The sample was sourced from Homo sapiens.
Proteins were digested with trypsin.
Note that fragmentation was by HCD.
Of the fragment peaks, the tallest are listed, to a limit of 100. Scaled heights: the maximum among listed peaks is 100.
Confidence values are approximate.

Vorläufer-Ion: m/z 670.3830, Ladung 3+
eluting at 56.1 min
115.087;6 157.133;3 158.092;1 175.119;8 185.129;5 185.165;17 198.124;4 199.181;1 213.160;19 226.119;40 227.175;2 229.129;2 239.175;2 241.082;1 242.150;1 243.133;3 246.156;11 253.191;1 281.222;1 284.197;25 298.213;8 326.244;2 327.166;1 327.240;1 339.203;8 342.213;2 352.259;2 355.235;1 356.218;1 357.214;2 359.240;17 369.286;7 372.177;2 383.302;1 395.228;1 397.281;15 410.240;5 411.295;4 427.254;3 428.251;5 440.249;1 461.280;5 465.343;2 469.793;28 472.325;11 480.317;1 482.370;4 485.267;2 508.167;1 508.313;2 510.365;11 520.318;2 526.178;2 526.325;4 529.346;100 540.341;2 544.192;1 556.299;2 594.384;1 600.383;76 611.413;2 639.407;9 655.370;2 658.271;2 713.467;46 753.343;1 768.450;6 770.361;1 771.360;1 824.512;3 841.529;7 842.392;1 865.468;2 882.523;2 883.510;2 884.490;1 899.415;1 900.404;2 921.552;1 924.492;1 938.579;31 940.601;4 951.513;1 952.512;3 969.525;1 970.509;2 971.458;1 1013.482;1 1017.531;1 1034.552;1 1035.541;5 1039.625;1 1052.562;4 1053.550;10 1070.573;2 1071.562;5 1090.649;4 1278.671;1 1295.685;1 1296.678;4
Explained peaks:
ion	m/z
internal-LA-CO	157.133
y(1)-NH3	158.092
y(1)	175.119
internal-LA	185.129
a(2)	185.165
internal-PQ-CO	198.124
internal-LL-CO	199.181
b(2)	213.160
internal-PQ	226.119
internal-LL	227.175
y(2)-NH3	229.129
internal-QL	242.150
internal-LE	243.133
y(2)	246.156
b(3)	284.197
internal-LAL	298.213
internal-TPQ	327.166
internal-PQL	339.203
y(3)-NH3	342.213
internal-LAGI	355.235
internal-LLE	356.218
y(3)	359.240
a(4)	369.286
internal-LEE	372.177
b(4)	397.281
internal-PQLA	410.240
internal-LALL	411.295
internal-ALLE	427.254
internal-TPQL	440.249
y(9)-NH3^2+	461.280
y(9)^2+	469.793
y(4)	472.325
a(5)	482.370
b(5)	510.365
y(10)^2+	520.318
y(5)	529.346
y(6)	600.383
a(6)	611.413
b(6)	639.407
y(7)	713.467
b(7)	768.450
y(8)	841.529
b(8)-NH3	865.468
y(9)-NH3	921.552
y(9)	938.579
b(9)-H2O	951.513
b(9)-H2O iso1	952.512
b(9)	969.525
y(10)	1039.625
b(10)-H2O	1052.562
b(10)-NH3	1053.550
b(10)	1070.573
b(12)	1295.685
b(12) iso1	1296.678
Assignment: VLALLEENSTPQLAGILAR with an M+1 precursor
ID confidence: fairly high
Mods: none
Calculated monoisotopic mass: 2007.1364 Da
Matched intensity: 86%
Bonds covered: 16 of 18
Source protein: Polyamine deacetylase HDAC10 (HDAC10, Q969S8)
Protein's organism: Homo sapiens
Observed mass: 2008.127 Da (M+1 peak)